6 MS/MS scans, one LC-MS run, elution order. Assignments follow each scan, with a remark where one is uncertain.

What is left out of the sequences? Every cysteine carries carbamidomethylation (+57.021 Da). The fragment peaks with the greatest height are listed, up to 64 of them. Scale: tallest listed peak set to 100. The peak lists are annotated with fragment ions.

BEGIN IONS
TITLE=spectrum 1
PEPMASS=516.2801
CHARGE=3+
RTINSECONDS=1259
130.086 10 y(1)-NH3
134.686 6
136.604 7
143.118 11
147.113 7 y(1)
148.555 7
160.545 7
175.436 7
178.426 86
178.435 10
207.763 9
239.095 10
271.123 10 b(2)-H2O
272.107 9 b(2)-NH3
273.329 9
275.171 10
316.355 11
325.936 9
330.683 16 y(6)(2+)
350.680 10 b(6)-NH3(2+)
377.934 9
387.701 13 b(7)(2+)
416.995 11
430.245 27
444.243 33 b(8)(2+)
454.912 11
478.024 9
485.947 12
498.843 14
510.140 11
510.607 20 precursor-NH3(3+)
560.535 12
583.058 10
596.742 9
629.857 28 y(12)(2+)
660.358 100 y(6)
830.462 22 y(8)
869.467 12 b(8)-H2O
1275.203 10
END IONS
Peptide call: CKVSNKGLPSSIEK
Est. probability: 90%

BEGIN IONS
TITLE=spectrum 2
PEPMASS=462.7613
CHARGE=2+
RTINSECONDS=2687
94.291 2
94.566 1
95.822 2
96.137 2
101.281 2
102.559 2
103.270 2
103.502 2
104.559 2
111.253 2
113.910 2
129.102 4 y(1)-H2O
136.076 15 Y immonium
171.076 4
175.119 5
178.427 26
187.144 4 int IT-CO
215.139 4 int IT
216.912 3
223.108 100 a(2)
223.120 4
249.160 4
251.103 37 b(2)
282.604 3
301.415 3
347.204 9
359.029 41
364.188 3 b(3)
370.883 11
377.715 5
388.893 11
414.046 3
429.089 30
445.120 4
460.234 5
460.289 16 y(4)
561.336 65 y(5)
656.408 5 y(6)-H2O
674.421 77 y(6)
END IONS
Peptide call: YSITAKNK
Est. probability: 80%
Not ruled out: something else, 20%

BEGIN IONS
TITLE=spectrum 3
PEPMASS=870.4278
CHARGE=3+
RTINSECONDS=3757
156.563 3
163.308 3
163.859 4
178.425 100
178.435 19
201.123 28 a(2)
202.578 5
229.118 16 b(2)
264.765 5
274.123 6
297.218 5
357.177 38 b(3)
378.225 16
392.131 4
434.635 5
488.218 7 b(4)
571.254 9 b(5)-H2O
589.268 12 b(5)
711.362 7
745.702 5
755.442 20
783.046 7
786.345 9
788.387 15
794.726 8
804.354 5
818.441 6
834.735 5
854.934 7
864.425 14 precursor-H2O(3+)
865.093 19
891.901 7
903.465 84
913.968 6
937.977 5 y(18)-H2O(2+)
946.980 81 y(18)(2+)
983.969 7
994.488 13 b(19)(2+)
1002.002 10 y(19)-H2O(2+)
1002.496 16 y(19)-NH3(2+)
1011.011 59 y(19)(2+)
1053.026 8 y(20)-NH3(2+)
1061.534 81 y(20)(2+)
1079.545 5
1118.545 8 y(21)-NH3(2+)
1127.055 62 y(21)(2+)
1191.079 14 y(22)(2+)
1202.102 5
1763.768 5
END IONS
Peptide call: DIQMTQTPSSLSASLGDRVSISCR
Est. probability: 90%

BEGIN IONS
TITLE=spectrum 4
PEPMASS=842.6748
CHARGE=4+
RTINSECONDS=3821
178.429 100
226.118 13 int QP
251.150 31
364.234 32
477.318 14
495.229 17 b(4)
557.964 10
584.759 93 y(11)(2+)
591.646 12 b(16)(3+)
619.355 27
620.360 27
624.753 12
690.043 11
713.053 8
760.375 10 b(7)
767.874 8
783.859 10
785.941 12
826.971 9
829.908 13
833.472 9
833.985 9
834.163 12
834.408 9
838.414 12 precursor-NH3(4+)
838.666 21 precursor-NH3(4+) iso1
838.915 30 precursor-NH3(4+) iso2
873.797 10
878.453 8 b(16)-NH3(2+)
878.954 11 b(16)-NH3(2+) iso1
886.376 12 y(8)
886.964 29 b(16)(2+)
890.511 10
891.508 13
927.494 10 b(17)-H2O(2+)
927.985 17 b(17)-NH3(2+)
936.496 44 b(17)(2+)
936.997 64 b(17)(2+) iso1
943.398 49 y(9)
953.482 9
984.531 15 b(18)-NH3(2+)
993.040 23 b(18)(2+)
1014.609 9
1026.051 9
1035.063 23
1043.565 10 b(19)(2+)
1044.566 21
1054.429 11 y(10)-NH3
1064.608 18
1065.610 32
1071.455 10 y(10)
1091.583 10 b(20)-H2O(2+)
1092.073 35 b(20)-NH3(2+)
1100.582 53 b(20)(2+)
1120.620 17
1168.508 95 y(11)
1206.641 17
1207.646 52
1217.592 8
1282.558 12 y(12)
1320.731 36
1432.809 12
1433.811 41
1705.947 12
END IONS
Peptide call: QTHQPPAPNSLIRFNAVLTNPQGDYDTSTGK
Est. probability: 90%

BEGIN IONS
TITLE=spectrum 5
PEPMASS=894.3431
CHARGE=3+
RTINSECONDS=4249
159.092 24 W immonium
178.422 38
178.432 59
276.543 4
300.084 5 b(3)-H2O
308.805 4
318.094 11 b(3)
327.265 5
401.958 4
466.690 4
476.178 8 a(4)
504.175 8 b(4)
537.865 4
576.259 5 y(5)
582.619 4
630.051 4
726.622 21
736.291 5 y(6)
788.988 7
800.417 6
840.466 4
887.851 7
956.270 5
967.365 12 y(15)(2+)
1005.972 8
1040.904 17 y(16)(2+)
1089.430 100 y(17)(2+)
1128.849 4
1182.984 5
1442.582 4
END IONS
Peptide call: DSDWPFCSDEDWNYKCPSGCR
Est. probability: 90%

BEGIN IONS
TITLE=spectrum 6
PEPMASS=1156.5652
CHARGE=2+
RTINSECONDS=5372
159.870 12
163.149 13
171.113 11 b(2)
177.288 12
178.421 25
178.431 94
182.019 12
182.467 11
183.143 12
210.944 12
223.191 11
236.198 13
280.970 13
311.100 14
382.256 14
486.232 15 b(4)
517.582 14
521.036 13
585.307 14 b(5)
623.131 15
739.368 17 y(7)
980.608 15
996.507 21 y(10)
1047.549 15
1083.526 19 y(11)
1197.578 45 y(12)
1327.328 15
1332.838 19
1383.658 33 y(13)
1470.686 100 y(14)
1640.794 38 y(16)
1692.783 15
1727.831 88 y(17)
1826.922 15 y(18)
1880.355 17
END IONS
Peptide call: GLEWVSGISWNSGSIGYADSVK
Est. probability: 90%

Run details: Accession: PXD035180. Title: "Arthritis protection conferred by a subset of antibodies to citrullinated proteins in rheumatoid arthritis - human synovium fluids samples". Taxonomy: Homo sapiens. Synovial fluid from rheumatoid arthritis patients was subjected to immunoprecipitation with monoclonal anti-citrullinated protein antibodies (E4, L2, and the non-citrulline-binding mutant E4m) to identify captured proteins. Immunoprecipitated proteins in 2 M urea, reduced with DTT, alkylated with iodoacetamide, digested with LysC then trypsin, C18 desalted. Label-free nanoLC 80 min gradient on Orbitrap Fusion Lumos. Peptides were generated by digestion with trypsin. Data were collected with HCD fragmentation on Orbitrap Fusion Lumos.